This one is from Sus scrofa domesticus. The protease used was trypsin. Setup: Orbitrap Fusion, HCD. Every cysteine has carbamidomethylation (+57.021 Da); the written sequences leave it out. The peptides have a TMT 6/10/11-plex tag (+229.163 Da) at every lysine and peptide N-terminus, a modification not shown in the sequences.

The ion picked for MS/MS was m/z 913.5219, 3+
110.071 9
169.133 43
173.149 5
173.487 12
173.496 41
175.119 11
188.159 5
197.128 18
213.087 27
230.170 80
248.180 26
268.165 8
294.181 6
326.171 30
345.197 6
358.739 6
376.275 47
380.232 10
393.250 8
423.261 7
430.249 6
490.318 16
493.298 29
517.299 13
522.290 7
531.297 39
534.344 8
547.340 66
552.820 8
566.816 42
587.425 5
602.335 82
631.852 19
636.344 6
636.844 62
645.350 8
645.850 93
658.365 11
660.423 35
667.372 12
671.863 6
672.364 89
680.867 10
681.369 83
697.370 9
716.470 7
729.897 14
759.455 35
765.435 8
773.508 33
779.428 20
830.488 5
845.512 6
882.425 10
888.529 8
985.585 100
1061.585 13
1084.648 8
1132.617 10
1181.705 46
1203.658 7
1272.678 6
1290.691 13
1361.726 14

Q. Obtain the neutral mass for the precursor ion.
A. Computed: 2737.544 Da. Method: (m/z − 1.00728) × 3.

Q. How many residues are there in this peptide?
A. 20 amino acid residues.

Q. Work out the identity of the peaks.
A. 169.13 [PV-CO internal] | 197.13 [PV internal] | 213.09 [PD internal] | 230.17 [tag ion] | 268.17 [APV internal] | 294.18 [PVP internal] | 326.17 [PDL internal] | 358.74 [b2 2+] | 376.28 [y1] | 393.25 [PVPV internal] | 423.26 [b3 2+] | 490.32 [y2] | 493.30 [y7 2+] | 522.29 [b5-H2O 2+] | 531.30 [b5 2+] | 547.34 [y3] | 566.82 [b6 2+] | 587.43 [b1] | 602.34 [b7 2+] | 636.84 [b8-H2O 2+] | 645.85 [b8 2+] | 660.42 [y4] | 672.36 [b9-H2O 2+] | 681.37 [b9 2+] | 716.47 [b2] | 729.90 [b10 2+] | 773.51 [y5] | 779.43 [b11 2+] | 830.49 [y15-H2O 2+] | 845.51 [b3] | 888.53 [y6] | 985.59 [y7] | 1061.59 [b5] | 1084.65 [y8] | 1132.62 [b6] | 1181.71 [y9] | 1203.66 [b7] | 1272.68 [b8-H2O] | 1290.69 [b8] | 1361.73 [b9]

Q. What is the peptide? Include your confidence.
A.
* KEESEAASAPVPVPDLLGNK [almost certain]

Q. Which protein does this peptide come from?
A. Microtubule-associated protein (A0A480TI18), residues 1562 to 1581 (not unique: other genes encoding it, 6).

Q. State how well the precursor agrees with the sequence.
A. Theoretical m/z = 913.5230, thus error = -1.2 ppm.

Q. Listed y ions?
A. y1, y2, y3, y4, y5, y6, y7, y8 and y9.

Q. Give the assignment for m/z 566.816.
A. Peak m/z 566.816 -> b6 2+: the first 6 residues (KEESEA), charge 2+.